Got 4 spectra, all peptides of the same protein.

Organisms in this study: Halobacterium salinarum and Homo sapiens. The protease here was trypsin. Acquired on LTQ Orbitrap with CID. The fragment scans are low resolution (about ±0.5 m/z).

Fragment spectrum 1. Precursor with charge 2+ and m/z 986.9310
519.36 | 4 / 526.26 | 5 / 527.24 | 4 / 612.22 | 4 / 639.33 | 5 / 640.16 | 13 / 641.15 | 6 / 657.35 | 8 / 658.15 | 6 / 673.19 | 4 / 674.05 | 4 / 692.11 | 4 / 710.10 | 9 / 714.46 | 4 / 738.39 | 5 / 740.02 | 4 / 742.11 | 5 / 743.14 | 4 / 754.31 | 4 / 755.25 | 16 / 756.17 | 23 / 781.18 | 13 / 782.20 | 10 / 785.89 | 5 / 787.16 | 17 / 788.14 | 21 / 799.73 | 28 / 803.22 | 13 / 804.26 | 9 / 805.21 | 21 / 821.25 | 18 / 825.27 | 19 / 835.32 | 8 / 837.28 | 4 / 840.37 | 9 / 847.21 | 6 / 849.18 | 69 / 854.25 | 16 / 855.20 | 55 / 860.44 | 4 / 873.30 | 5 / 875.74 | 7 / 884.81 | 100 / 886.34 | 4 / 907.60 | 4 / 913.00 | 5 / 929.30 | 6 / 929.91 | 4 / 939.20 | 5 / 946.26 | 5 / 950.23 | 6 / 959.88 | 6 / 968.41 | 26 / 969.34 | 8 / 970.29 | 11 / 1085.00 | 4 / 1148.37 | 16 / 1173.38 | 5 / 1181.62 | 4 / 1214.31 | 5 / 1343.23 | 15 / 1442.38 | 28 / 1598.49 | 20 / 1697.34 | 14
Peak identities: 884.81 -> b16²⁺, 849.18 -> b15²⁺, 799.73 -> b14²⁺, 1442.38 -> b12, 1598.49 -> b14, 825.27 -> b7, 1148.37 -> y10, 1343.23 -> b11, 1697.34 -> b15, 970.29 -> b8-H2O, 1214.31 -> b10, 612.22 -> y6-H2O
Assignment: HQEDEGEYPEEVGVVAW (confidence 99%)

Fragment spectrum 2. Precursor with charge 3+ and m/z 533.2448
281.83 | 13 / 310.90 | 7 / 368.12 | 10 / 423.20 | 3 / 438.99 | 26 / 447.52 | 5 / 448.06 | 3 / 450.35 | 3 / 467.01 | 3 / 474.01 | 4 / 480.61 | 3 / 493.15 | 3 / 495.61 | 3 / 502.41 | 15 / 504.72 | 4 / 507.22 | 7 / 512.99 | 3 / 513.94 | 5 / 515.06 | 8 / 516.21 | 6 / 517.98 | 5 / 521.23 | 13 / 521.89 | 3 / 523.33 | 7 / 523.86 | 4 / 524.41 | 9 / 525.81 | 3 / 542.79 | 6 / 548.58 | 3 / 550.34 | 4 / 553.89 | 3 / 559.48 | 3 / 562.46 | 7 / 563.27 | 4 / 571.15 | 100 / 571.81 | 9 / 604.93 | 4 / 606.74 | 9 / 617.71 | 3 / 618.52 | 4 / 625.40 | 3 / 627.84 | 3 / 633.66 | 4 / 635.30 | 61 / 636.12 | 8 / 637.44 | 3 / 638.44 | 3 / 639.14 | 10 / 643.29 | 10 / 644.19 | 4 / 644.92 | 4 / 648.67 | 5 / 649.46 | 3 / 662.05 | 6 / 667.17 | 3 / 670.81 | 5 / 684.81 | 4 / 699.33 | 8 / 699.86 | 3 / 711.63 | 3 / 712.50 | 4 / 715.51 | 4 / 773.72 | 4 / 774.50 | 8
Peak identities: 571.15 -> y11²⁺, 635.30 -> y13²⁺, 368.12 -> b5-H2O, 606.74 -> y12²⁺, 699.33 -> y15²⁺
Assignment: EAGAGAGADAESHIADR (confidence 99%)

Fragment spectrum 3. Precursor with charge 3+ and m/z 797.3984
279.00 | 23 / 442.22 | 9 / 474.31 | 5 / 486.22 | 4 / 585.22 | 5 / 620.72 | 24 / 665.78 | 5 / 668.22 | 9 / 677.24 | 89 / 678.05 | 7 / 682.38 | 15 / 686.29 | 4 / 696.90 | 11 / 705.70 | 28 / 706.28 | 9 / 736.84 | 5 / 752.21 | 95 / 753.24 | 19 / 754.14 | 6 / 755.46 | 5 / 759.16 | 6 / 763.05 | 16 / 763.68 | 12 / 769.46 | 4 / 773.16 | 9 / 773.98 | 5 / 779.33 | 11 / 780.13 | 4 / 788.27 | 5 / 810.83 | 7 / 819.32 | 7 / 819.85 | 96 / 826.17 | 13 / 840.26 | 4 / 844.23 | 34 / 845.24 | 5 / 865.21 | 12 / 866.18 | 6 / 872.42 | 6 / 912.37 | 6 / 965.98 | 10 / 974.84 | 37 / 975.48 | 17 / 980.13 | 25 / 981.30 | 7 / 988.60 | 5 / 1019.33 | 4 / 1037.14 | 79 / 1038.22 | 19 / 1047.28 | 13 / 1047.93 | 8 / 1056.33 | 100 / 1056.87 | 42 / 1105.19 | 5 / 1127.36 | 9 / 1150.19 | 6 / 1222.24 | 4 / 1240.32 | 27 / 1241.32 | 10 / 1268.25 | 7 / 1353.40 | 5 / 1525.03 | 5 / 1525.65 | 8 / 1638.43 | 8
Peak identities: 819.85 -> b17²⁺, 752.21 -> y6, 677.24 -> b14²⁺, 1037.14 -> y9, 1056.87 -> b21²⁺, 974.84 -> b20²⁺, 844.23 -> b9, 705.70 -> b15²⁺, 1240.32 -> b13, 980.13 -> y8, 620.72 -> b13²⁺, 279.00 -> y2, 753.24 -> y6 iso1, 1038.22 -> y9 iso1, 763.05 -> b16²⁺, 1047.28 -> b21-H2O²⁺, 826.17 -> b9-H2O, 865.21 -> y7, 696.90 -> b15-H2O²⁺, 965.98 -> b20-H2O²⁺, 1241.32 -> b13 iso1, 668.22 -> b7-H2O or b14-H2O²⁺, 442.22 -> y3, 1127.36 -> b12, 773.16 -> b8, 1525.65 -> b16, 810.83 -> b17-H2O²⁺, 981.30 -> y8 iso1, 866.18 -> y7 iso1, 1353.40 -> b14, 1105.19 -> b22²⁺, 773.98 -> b8 iso1, 845.24 -> b9 iso1, 1019.33 -> y9-H2O, 486.22 -> b5, 686.29 -> b7
Assignment: TVGLDAESAPDALLGDLPNVYPY (confidence 99%)

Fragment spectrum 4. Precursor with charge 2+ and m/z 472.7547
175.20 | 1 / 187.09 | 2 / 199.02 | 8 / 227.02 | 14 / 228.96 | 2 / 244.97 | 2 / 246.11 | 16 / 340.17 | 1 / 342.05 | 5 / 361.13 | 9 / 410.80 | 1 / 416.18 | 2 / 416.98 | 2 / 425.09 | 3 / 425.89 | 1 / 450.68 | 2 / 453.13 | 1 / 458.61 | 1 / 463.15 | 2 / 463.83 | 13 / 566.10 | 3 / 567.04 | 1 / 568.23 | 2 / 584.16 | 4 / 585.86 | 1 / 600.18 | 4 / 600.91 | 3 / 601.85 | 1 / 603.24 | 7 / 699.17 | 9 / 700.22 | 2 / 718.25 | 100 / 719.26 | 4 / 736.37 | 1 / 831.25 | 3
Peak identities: 718.25 -> y6, 246.11 -> y2, 227.02 -> b2, 463.83 -> precursor-H2O²⁺, 699.17 -> b6, 361.13 -> y3, 199.02 -> a2, 603.24 -> y5, 342.05 -> b3, 719.26 -> y6 iso1, 584.16 -> b5, 831.25 -> y7, 566.10 -> b5-H2O, 416.18 -> y7²⁺, 567.04 -> b5-H2O iso1
Assignment: LLDELDAR (confidence 99%)

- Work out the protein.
  ATP-dependent cobaltochelatase subunit CobN (cobN, A0A510N8M5, Halobacterium salinarum).

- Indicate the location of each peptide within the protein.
  LLDELDAR (396-403), TVGLDAESAPDALLGDLPNVYPY (549-571), EAGAGAGADAESHIADR (619-635), HQEDEGEYPEEVGVVAW (913-929).

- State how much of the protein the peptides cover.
  65 of 1299 residues (5%).